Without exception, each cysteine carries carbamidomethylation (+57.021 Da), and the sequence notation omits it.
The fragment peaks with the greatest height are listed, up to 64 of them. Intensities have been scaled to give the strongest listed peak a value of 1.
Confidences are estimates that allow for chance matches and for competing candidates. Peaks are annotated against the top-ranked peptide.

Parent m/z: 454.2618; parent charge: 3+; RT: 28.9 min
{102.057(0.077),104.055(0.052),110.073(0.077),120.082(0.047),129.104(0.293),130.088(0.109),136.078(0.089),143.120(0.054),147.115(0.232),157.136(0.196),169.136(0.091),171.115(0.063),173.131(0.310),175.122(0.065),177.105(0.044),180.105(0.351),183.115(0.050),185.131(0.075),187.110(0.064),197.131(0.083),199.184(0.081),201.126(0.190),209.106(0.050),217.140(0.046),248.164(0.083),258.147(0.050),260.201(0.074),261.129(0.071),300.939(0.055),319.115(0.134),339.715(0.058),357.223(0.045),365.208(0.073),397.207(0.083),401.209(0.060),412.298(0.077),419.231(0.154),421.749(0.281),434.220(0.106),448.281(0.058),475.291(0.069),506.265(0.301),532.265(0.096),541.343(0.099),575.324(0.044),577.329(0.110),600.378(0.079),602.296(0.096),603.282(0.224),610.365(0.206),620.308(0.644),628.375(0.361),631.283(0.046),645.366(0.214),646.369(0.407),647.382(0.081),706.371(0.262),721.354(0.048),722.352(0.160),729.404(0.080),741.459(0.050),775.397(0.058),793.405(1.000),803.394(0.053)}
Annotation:
620.31  y6
628.38  b6
506.27  y5
129.10  y1-H2O
147.12  y1
603.28  y6-NH3
610.37  b6-H2O
419.23  y4
130.09  y1-NH3
541.34  b5
602.30  y6-H2O
248.16  y2
600.38  a6
102.06  imm E
412.30  b4
401.21  LAES internal
803.39  y8-NH3
741.46  b7
Interpretation: KVLAESINSGNTK
Match confidence: high, 90%
Formula: C57H101N17O21; Monoisotopic mass: 1359.7358 Da; Bond coverage: 8 of 12; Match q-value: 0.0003; Protein: L,D-transpeptidase family protein (RAK27_03105, A0AAW9JY63); Location: 175-187; Protein's organism: Carnobacterium maltaromaticum
Further peaks fit a co-eluting peptide: ISEESTLK (2+, m/z 453.75): b2 201.13, y2 260.20, y4 448.28, y5 577.33, y6 706.37, y7 793.41

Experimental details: The sample: material: bacterial cells; medium: meat simulation medium; time: exponential growth phase. Digestion of the proteins employed trypsin. Acquisition details: instrument Q Exactive HF-X, fragmentation HCD.